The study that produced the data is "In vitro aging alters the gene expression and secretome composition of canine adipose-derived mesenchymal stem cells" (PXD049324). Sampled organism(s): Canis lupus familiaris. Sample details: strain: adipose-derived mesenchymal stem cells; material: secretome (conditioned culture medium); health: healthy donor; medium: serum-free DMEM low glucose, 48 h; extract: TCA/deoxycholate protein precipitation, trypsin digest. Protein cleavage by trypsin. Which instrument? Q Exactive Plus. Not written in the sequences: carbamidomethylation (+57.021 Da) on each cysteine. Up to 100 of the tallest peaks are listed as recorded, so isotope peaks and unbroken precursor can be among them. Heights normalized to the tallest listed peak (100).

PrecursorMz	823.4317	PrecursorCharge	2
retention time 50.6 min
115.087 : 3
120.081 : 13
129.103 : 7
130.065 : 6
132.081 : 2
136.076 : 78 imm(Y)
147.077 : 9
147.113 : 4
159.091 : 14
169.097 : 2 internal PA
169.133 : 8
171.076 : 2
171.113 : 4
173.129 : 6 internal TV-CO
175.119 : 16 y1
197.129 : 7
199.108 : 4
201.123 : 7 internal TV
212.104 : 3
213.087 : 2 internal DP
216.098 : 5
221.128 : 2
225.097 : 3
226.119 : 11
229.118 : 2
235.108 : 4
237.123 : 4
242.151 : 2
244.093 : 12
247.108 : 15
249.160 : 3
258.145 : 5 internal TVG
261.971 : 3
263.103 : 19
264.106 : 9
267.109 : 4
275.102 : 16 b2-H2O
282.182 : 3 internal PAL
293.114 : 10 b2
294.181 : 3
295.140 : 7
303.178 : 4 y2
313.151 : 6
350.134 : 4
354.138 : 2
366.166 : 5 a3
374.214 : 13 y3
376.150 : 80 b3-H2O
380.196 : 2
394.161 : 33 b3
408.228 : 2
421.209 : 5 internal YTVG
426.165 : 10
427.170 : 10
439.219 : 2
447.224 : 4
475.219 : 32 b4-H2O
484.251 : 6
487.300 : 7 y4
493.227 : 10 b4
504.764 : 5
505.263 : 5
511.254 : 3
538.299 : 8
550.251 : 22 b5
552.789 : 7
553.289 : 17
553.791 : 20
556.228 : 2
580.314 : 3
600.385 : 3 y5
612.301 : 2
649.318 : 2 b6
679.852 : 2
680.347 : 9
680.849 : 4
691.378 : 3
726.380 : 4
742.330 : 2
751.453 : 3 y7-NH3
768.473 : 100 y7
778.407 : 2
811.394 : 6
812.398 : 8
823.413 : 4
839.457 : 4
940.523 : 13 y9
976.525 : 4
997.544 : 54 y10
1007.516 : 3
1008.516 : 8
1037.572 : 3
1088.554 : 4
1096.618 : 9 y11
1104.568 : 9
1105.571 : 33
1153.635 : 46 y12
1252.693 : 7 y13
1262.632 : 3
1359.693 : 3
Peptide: [Acetyl]-SYTVGVGGDPALLAQR (prob. 99%)
Modified residues: acetylation on the N-terminus | Molecular formula: C72H116N20O24 | Calculated monoisotopic mass: 1644.8471 Da | Precursor error: +1.0 ppm | Bonds covered: 12 of 15 | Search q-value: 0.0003 | Protein match: Syntaxin-7 (STX7, A0A8C0SKB8) | Order taken from the database: S1-Y2, G8-D9, P10-A11
Another precursor seems to contribute: FDYIPPVSADYLSR, 2+, precursor 821.91. Ions: b2 263.103, b3 426.165, y4 538.299, y7 811.394, y9 1007.516, y10 1104.568